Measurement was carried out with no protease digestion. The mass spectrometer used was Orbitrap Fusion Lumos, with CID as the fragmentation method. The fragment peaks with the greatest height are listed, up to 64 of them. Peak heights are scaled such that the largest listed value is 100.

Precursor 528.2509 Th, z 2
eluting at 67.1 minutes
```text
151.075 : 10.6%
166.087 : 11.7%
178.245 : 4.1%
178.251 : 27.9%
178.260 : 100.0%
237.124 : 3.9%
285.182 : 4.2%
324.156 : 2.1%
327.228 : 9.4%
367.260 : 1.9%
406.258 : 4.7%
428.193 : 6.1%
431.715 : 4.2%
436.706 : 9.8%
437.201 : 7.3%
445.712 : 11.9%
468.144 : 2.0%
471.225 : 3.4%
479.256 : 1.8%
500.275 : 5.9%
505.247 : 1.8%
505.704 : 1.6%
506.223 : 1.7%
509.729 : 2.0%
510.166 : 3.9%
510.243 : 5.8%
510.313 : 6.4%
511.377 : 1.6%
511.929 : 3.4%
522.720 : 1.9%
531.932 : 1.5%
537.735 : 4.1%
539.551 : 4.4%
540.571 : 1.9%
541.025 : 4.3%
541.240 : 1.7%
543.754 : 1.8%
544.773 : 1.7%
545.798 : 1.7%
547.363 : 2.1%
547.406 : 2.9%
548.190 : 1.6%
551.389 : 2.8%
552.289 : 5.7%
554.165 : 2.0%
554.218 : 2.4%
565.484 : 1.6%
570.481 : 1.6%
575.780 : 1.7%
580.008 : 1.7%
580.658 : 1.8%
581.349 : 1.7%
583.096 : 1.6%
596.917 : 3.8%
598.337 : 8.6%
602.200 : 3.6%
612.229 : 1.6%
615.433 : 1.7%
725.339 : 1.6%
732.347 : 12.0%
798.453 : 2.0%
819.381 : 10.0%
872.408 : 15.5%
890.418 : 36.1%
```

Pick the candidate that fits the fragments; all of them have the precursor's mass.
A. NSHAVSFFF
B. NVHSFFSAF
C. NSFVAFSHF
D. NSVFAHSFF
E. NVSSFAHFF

Option B: NVHSFFSAF. Per candidate, the matched b and y ions number 4 for A, 8 for B, 4 for C, 4 for D and 4 for E.

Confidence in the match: 99%
Annotated peaks: 166.087 (y1); 237.124 (y2); 324.156 (y3); 436.706 (b8-H2O++); 437.201 (b8-NH3++); 445.712 (b8++); 471.225 (y4); 732.347 (b6); 819.381 (b7); 872.408 (b8-H2O); 890.418 (b8)